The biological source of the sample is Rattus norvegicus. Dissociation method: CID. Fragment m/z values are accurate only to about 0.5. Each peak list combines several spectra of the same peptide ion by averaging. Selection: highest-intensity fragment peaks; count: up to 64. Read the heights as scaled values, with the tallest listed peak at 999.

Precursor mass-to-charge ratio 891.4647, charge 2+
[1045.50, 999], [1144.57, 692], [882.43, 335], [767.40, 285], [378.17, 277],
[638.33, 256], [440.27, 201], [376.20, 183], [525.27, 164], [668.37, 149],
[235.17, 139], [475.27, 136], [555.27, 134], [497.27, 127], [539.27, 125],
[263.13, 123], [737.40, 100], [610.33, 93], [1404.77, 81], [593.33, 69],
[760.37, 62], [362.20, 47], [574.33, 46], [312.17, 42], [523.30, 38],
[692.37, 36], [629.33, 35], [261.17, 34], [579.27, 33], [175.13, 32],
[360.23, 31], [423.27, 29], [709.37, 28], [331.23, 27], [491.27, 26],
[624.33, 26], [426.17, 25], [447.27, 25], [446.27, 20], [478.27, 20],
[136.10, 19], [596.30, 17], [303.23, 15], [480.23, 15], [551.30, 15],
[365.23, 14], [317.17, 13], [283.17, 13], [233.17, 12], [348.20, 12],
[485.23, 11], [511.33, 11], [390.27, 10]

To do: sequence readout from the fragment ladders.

With m/z 891.4647 and charge 2+, the precursor has a neutral mass of 1780.915 Da.

y ions, from the C-terminus, starting at water plus a proton (19.018):
y1 175.13: +156.11 = R
y2 312.17: +137.04 = H
y3 440.27: +128.10 = K/Q
y4 555.27: +115.00 = D
y5 668.37: +113.10 = L/I
y6 767.40: +99.03 = V
y8 1045.50: +278.10 = a gap that fits D + Y, or F + M, or M + M(+15.99) (order open)
y9 1144.57: +99.07 = V
y11 1404.77: +260.20 = a gap that fits E + M, or F + L/I, or L/I + M(+15.99), or P + Y (order open)
Last y ion to whole peptide (MH+): 377.15 = a stretch of undetermined residues

Series: b; read from: N-terminus; start: a proton (1.007):
b2 263.13: +262.12 = a gap that fits D + F, or D + M(+15.99), or M + M, or V + Y (order open)
b3 378.17: +115.04 = D
b4 525.27: +147.10 = F
b5 638.33: +113.06 = L/I
b6 737.40: +99.07 = V

That gives [262.12 Da]DFLV[278.10 Da]VLD(K/Q)HR; these steps do not settle the rest. L = Leu or Ile.

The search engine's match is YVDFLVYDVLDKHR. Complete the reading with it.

262.12: YV, 262.132 by calculation
278.10: YD, 278.090 by calculation
Whole peptide: calculated 1780.915 Da, measured 1780.915.

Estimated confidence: 99%
Peak annotations: y1 = 175.13, a2 = 235.17, b2 = 263.13, y2 = 312.17, b3-H2O = 360.23, b3 = 378.17, y3-NH3 = 423.27, y3 = 440.27, a4 = 497.27, y8 2+ = 523.30, b4 = 525.27, y4 = 555.27, a5 = 610.33, y10 2+ = 629.33, b5 = 638.33, y5 = 668.37, a6 = 709.37, b6 = 737.40, y12 2+ = 760.37, y6 = 767.40, y8 = 1045.50, y9 = 1144.57, y11 = 1404.77